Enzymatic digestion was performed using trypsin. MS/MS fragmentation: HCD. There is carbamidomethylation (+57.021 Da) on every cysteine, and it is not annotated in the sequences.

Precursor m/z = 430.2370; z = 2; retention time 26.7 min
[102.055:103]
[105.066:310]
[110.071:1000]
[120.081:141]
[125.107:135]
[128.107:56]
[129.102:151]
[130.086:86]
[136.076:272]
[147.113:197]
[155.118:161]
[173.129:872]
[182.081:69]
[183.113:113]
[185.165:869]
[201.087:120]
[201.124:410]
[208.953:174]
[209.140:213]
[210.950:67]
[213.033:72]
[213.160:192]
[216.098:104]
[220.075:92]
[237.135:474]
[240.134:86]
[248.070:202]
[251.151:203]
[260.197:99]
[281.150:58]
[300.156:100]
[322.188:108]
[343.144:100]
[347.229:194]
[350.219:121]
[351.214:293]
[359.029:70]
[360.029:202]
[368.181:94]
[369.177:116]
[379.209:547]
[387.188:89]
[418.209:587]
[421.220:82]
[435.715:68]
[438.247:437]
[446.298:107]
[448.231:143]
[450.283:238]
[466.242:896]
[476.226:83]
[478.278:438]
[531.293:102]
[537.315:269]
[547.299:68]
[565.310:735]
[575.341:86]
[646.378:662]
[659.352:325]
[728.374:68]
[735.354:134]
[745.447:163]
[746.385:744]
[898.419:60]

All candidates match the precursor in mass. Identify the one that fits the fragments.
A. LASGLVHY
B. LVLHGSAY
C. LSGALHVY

C - LSGALHVY.

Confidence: firm
Peaks accounted for: [(110.071, "H immonium"), (136.076, "Y immonium"), (173.129, "a2"), (182.081, "y1"), (183.113, "b2-H2O"), (201.124, "b2"), (216.098, "int. SGA"), (240.134, "b3-H2O"), (281.150, "y2"), (322.188, "int. ALH"), (350.219, "int. LHV"), (379.209, "int. GALH"), (418.209, "y3"), (531.293, "y4"), (659.352, "y6"), (728.374, "y7-H2O"), (746.385, "y7")]